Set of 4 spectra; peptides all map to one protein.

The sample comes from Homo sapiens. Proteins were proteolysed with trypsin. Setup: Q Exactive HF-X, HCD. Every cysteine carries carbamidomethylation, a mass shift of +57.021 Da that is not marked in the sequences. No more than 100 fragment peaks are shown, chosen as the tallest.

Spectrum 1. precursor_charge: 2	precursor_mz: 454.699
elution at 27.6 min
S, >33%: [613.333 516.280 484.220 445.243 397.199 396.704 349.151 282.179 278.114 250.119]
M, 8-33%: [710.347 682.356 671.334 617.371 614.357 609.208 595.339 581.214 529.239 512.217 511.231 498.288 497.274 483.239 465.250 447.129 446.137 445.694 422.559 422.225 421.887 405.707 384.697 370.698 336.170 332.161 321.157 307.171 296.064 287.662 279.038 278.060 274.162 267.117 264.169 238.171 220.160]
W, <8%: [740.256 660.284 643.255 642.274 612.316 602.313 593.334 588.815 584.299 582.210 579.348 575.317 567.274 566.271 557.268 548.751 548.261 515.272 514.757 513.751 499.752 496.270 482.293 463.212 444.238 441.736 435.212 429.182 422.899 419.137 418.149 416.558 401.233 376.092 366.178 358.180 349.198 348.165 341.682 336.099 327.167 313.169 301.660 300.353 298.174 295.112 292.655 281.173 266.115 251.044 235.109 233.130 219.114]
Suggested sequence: QS(ph)PAYMK(+4) 99%
Fragment matches: y2 at 282.179, y3 at 445.243, y4 at 516.280, y5 at 613.333, y5^2 at 307.171, p-H2O^2 at 445.694, b5-H2O at 609.208, internal-PAY at 332.161, b4-NH3 at 447.129, p-H3PO4^2 at 405.707, b2 at 296.064, y6-H3PO4 at 682.356, b2-NH3 at 279.038, y2-H2O at 264.169, b5-H3PO4 at 529.239, b4-H3PO4 at 366.178, b6-H3PO4 at 660.284, y6-H3PO4^2 at 341.682, b6-H2O at 740.256, internal-S(ph)PA at 336.099, b3-NH3 at 376.092

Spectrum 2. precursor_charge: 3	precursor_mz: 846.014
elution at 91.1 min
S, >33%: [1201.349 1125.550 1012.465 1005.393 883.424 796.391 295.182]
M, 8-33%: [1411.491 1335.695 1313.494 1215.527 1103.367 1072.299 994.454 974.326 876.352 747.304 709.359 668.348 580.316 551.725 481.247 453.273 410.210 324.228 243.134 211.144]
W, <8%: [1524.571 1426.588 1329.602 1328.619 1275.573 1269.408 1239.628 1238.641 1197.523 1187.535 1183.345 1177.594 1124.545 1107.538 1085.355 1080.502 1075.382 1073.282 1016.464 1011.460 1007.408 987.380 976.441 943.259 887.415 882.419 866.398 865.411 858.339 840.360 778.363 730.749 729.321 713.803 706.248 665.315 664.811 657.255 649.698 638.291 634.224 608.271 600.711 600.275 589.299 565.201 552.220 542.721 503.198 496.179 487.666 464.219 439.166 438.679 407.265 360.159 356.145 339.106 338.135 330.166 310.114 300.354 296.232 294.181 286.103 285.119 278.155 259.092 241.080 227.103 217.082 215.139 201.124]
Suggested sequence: GHDEGS(ph)S(ph)LEEPLIESSEVADNR(+6) 99%
Fragment matches: y9 at 1012.465, y8 at 883.424, y2 at 295.182, b10 at 1201.349, y10 at 1125.550, y7 at 796.391, b10-H3PO4 at 1103.367, y5 at 580.316, y4 at 481.247, internal-PL at 211.144, y6 at 709.359, y9-H2O at 994.454, y12 at 1335.695, b9 at 1072.299, y3 at 410.210, y12^2 at 668.348, b12 at 1411.491, internal-EPLI at 453.273, b9-H3PO4 at 974.326, internal-LE at 243.134, internal-PLI at 324.228, b11-H3PO4^2 at 600.711, internal-EP at 227.103, y11 at 1238.641, b11^2 at 649.698, y2-NH3 at 278.155, internal-LE-CO at 215.139, b6-H3PO4 at 565.201, y8-H2O at 865.411, b12-H3PO4^2 at 657.255, b13-H3PO4 at 1426.588, internal-ES at 217.082, internal-EE at 259.092, internal-EEP at 356.145, b9-H3PO4^2 at 487.666, b10-H2O at 1183.345, y10-H2O at 1107.538, b13-H3PO4^2 at 713.803, b3 at 310.114, b5 at 496.179, y4-NH3 at 464.219, internal-EEP-H2O at 338.135, y8-NH3 at 866.398, internal-IES at 330.166, b8 at 943.259, b12^2 at 706.248, b13 at 1524.571

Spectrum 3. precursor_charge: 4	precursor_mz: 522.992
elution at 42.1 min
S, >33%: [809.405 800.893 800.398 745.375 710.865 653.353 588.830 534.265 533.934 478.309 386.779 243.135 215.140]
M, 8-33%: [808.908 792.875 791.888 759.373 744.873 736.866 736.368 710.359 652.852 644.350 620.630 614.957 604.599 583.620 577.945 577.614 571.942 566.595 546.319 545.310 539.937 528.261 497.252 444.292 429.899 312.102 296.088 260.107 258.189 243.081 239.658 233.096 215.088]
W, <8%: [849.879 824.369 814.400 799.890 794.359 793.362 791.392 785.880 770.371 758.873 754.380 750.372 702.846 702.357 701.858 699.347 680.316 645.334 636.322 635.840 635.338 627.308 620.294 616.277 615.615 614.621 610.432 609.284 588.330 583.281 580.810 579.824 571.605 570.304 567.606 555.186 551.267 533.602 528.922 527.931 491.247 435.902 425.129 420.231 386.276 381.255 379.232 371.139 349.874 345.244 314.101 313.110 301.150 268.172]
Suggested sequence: LEMQS(ph)DEECDR(+6)K(+4)PLSR(+6) 99%
Fragment matches: a2 at 215.140, y12-H3PO4^2 at 745.375, b2 at 243.135, y13-H3PO4^2 at 809.405, y4 at 478.309, y9^2 at 588.830, y11^2 at 710.865, y10^2 at 653.353, y6^2 at 386.779, y10-H2O^2 at 644.350, internal-MQ at 260.107, y4^2 at 239.658, y7^2 at 444.292, y6^3 at 258.189, y9-H2O^2 at 579.824, y3 at 381.255, y11-NH3^2 at 702.357, y2 at 268.172, y12^2 at 794.359, y11-H2O^2 at 701.858, y14^3 at 616.277, y5 at 610.432, internal-CDR(+6)K(+4) at 570.304, y8^3 at 349.874, y13-NH3^2 at 849.879, y10^3 at 435.902

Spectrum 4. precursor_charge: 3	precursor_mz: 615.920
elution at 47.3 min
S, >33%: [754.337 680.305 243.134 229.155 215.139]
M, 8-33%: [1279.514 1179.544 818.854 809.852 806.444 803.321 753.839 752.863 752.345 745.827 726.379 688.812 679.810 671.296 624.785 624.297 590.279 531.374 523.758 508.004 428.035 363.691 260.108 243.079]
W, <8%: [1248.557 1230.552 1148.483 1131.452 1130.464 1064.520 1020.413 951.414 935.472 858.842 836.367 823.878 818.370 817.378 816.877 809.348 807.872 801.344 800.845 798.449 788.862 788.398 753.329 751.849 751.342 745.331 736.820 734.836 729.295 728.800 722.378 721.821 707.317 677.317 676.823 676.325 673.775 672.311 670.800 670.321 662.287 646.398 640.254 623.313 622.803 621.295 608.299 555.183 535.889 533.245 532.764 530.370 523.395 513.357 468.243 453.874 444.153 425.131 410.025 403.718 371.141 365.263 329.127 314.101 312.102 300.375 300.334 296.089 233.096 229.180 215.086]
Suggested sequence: LEM(ox)QS(ph)DEECDRKPL 98%
Fragment matches: a2 at 215.139, y2 at 229.155, b2 at 243.134, y11-H3PO4^2 at 679.810, y8^2 at 523.758, y12-H3PO4^2 at 753.329, y6 at 788.398, y10-H3PO4 at 1230.552, y11^2 at 728.800, y4 at 513.357

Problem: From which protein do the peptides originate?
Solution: Zinc finger protein Helios (IKZF2, Q9UKS7).

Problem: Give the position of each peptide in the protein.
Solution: LEMQSDEECDRKPL (52-65), LEMQSDEECDRKPLSR (52-67), GHDEGSSLEEPLIESSEVADNR (73-94), QSPAYMK (432-438).

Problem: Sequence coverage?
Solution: Of 526 residues, they cover 45 (9%).